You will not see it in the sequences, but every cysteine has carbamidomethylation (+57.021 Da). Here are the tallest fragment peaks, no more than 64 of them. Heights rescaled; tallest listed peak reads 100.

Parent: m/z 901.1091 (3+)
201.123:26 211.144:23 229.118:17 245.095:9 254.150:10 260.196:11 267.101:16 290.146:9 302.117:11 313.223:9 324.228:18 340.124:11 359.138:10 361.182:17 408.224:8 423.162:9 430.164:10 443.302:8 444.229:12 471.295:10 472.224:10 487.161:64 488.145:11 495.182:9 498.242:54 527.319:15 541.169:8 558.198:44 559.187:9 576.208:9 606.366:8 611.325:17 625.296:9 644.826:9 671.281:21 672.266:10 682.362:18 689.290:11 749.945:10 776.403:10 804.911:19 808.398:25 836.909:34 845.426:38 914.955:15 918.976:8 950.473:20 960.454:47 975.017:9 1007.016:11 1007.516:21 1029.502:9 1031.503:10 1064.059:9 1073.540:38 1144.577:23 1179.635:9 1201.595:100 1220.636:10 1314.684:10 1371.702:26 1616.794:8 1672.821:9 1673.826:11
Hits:
  EGGNM[+15.9949]AILAGVGPM[+15.9949]GLGAIDYALHADR (prob. 99%)
Modified residues: oxidation on M5 and oxidation on M14
Molecular formula: C115H185N33O38S2
Calculated mass: 2700.3000 Da
Intensity explained: 78%
Bonds covered: 18 of 26
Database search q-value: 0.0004
Protein's organism: Thermoclostridium stercorarium
Neutral mass: 2700.305 Da
Matched peaks:
201.123 26 internal-ID-CO
211.144 23 none
229.118 17 internal-ID
245.095 9 internal-PM[+15.9949]
254.150 10 internal-VGP
260.196 11 none
267.101 16 none
290.146 9 y(2)
302.117 11 internal-GPM[+15.9949]
313.223 9 none
324.228 18 none
340.124 11 b(4)-H2O
359.138 10 internal-GPM[+15.9949]G
361.182 17 y(3)
408.224 8 none
423.162 9 none
430.164 10 none
443.302 8 none
444.229 12 none
471.295 10 none
472.224 10 internal-PM[+15.9949]GLG
487.161 64 b(5)-H2O
488.145 11 b(5)-NH3
495.182 9 none
498.242 54 y(4)
527.319 15 none
541.169 8 none
558.198 44 b(6)-H2O
559.187 9 b(6)-NH3
576.208 9 b(6)
606.366 8 none
611.325 17 y(5)
625.296 9 b(7)-CH4SO
644.826 9 none
671.281 21 b(7)-H2O
672.266 10 b(7)-NH3
682.362 18 y(6)
689.290 11 b(7)
749.945 10 none
776.403 10 y(15)-CH4SO^2
804.911 19 y(16)-CH4SO^2
808.398 25 y(15)^2
836.909 34 y(16)^2
845.426 38 y(7)
914.955 15 y(18)^2
918.976 8 none
950.473 20 y(19)^2
960.454 47 y(8)
975.017 9 y(20)-CH4SO^2
1007.016 11 y(20)^2
1007.516 21 y(20)^2+i
1029.502 9 b(11)
1031.503 10 none
1064.059 9 none
1073.540 38 y(9)
1144.577 23 y(10)
1179.635 9 none
1201.595 100 y(11)
1220.636 10 none
1314.684 10 y(12)
1371.702 26 y(13)
1616.794 8 none
1672.821 9 y(16)
1673.826 11 y(16)+i

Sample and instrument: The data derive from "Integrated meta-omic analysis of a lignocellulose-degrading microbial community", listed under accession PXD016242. Sample details: organism: SEM1b microbial consortium (Ruminiclostridium thermocellum, Coprothermobacter proteolyticus, Methanothermobacter thermautotrophicus and others); material: cells from culture; medium: spruce cellulose medium; time: 38 h. Peptides were produced with trypsin as the protease. Measured on Q Exactive (HCD).